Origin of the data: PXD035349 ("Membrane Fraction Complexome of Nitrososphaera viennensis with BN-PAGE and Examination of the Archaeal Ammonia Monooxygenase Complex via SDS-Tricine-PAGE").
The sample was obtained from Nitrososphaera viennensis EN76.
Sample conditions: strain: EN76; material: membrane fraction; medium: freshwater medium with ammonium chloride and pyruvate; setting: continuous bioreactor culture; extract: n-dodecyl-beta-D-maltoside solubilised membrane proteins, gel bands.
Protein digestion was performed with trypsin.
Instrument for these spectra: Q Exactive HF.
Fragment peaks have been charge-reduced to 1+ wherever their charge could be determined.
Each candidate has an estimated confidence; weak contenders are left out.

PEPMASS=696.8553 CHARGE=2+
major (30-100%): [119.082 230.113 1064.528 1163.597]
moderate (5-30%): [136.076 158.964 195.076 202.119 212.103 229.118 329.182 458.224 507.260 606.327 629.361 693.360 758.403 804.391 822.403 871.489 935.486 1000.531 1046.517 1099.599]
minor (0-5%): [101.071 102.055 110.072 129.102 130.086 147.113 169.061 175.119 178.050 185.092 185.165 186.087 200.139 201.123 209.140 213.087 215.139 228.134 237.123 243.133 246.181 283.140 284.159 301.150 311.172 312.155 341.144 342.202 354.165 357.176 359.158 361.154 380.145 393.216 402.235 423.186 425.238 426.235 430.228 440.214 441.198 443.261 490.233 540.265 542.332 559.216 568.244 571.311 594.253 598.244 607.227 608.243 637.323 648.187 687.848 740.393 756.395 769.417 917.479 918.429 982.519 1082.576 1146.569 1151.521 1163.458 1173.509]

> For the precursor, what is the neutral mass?
With 1.00728 as the proton mass, (m/z − 1.00728) × 2 = 1391.696 Da.

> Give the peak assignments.
147.113	y1
246.181	y2
393.216	y3
507.260	y4
606.327	y5
693.360	y6
822.403	y7
935.486	y8
1064.528	y9
1163.597	y10
230.113	b2
329.182	b3
458.224	b4
571.311	b5
129.102	y1-H2O
130.086	y1-NH3
443.261	y4-CH4SO
490.233	y4-NH3
542.332	y5-CH4SO
629.361	y6-CH4SO
758.403	y7-CH4SO
804.391	y7-H2O
871.489	y8-CH4SO
917.479	y8-H2O
1000.531	y9-CH4SO
1046.517	y9-H2O
1099.599	y10-CH4SO
1146.569	y10-NH3
637.323	y11-H2O^2
212.103	b2-H2O
213.087	b2-NH3
311.172	b3-H2O
312.155	b3-NH3
440.214	b4-H2O
441.198	b4-NH3
202.119	a2
430.228	a4
687.848	parent-H2O^2
200.139	int QV-CO
201.123	int VE-CO
215.139	int EI-CO
228.134	int QV
229.118	int VE
243.133	int EI
283.140	int SVN-H2O
301.150	int SVN
342.202	int VEI
357.176	int QVE
361.154	int VNM[Oxidation]
101.071	Q immonium
102.055	E immonium

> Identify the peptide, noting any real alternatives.
TQVEIESVNM[Oxidation]VK (prob. 0.99)

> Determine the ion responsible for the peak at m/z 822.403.
m/z 822.403 corresponds to y7, i.e. the last 7 residues (ESVNMVK), charge 1+.

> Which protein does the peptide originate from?
UpsA-like archaeal pilin (NVIE_009270, A0A060HPL6), residues 49 to 60.

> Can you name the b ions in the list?
b2, b3, b4 and b5.